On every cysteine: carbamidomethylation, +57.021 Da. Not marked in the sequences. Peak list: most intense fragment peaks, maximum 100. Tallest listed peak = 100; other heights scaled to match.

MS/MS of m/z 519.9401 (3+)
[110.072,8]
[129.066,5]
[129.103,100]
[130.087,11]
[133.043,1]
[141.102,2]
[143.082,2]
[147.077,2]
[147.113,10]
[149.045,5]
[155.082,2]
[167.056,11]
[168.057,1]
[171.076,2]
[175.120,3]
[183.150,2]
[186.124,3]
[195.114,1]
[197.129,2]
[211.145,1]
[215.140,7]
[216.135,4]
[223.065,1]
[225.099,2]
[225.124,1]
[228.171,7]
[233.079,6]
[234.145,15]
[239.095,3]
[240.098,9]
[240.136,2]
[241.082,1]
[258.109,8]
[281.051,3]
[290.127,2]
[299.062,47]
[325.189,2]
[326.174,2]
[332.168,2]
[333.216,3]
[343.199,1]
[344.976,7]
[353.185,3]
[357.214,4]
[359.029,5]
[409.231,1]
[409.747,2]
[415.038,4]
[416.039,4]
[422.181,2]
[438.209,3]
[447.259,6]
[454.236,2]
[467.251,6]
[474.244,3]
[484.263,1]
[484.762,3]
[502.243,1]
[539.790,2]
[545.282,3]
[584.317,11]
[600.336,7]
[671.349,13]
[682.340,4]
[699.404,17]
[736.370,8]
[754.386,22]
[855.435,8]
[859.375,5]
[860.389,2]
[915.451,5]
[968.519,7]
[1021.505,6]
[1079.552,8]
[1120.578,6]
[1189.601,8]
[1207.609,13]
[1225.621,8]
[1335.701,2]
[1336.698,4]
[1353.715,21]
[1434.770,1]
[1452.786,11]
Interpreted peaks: nothing assigned
Possible peptides: no confident match
Neutral mass: 1556.798 Da

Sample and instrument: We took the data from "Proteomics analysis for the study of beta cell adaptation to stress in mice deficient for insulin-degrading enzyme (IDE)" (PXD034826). Species sampled: Mus musculus. The study asks how deficiency of insulin-degrading enzyme (IDE) affects protein homeostasis and the unfolded protein response in pancreatic beta cells. Islets from three IDE knockout and three wild-type non-obese diabetic (NOD) mice were compared by label-free proteomics, each sample injected three times. The sample was digested using trypsin. Instrument used: timsTOF. Where isotope peaks gave a fragment's charge, it was converted to its singly charged m/z.